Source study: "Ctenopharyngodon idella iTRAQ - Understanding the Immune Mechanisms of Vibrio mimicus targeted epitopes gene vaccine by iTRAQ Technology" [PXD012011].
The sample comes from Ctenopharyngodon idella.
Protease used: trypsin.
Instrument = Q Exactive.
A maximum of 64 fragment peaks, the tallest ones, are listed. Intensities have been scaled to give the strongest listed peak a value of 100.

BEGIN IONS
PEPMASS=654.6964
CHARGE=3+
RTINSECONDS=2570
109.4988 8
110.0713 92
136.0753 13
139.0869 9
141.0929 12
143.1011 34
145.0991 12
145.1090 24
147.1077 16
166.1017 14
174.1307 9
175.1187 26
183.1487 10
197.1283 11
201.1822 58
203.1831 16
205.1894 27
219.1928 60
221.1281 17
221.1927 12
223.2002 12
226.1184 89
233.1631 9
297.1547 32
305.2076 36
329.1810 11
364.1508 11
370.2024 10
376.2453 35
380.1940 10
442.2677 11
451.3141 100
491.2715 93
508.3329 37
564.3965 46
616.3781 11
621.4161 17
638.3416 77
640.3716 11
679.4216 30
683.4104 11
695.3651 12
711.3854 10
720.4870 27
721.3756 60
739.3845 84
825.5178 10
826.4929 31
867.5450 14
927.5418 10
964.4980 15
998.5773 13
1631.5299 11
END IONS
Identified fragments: {"451.31": "y1", "564.40": "y2", "679.42": "y3", "826.49": "y4", "927.54": "y5", "998.58": "y6", "376.25": "b1", "491.27": "b2", "638.34": "b3", "739.38": "b4", "964.50": "b6", "721.38": "b4-H2O", "226.12": "PQ internal", "297.15": "PQA internal", "305.21": "whole tag"}
First choice: [+304.2054]-ADFTPQATFDIK[+304.2054] (0.99)
Modified residues: an iTRAQ 8-plex tag on the N-terminus and an iTRAQ 8-plex tag on K12
Monoisotopic mass: 1961.0720 Da
Share of listed intensity explained: 51%
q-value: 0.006
Protein match: Pyruvate dehydrogenase E1 component subunit alpha (PDHA1, A0A142G5I5)
Protein positions: 31-42